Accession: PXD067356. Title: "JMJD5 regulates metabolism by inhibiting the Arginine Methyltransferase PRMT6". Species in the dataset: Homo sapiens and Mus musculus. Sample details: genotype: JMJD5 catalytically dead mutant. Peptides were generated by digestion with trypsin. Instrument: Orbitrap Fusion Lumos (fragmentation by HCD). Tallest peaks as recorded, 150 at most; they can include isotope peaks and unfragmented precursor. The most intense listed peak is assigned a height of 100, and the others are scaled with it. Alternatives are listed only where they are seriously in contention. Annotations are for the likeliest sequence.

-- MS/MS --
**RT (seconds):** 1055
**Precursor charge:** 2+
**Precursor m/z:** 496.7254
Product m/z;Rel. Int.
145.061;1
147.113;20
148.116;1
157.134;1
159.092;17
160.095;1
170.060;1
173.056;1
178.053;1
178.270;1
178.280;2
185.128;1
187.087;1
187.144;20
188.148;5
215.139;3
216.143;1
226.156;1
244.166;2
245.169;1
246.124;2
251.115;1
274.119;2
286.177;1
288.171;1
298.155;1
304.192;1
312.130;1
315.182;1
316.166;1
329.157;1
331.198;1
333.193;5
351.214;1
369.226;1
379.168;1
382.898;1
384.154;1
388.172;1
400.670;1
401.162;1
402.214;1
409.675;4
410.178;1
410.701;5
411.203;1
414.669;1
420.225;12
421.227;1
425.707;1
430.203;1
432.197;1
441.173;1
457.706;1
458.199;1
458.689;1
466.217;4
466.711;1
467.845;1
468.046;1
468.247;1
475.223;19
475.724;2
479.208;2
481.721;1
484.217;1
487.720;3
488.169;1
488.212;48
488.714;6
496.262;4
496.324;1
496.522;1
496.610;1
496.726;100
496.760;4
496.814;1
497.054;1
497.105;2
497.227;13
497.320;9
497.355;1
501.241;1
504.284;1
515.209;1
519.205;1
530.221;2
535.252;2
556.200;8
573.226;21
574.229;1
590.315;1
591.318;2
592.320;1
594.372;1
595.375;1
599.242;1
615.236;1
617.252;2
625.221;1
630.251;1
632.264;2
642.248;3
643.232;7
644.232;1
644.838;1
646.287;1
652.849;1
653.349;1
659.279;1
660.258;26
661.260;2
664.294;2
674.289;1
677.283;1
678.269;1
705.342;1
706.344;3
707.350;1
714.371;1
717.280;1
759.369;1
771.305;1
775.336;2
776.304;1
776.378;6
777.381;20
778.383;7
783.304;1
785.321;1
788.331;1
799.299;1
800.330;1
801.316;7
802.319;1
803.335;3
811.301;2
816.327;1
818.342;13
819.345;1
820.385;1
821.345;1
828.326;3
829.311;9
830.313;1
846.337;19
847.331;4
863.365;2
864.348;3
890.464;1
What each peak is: y1 147.113 | y2 333.193 | y3 420.225 | y4 535.252 | y5 664.294 | y6++ 410.701 | b1 173.056 | b2 329.157 | b3 458.199 | b4 573.226 | b5 660.258 | b6 846.337 | y2-H2O 315.182 | y2-NH3 316.166 | y3-H2O 402.214 | y5-H2O 646.287 | b2-NH3 312.130 | b3-NH3 441.173 | b4-NH3 556.200 | b5-H2O 642.248 | b5-NH3 643.232 | b6-H2O 828.326 | b6-NH3 829.311 | b6-H2O++ 414.669 | a1 145.061 | a3 430.203 | a5 632.264 | a6 818.342 | precursor-H2O++ 487.720 | precursor-NH3++ 488.212 | precursor++ 496.726 | int(SW-CO) 246.124 | int(SW) 274.119 | immonium W 159.092 | y1 iso1 148.116 | immonium W iso1 160.095 | y6++ iso1 411.203 | y3 iso1 421.227 | precursor-NH3++ iso1 488.714 | b4 iso1 574.229 | b5-NH3 iso1 644.232 | b5 iso1 661.260 | a6 iso1 819.345 | b6-NH3 iso1 830.313
Call: (carb)-EREDSWK - 65%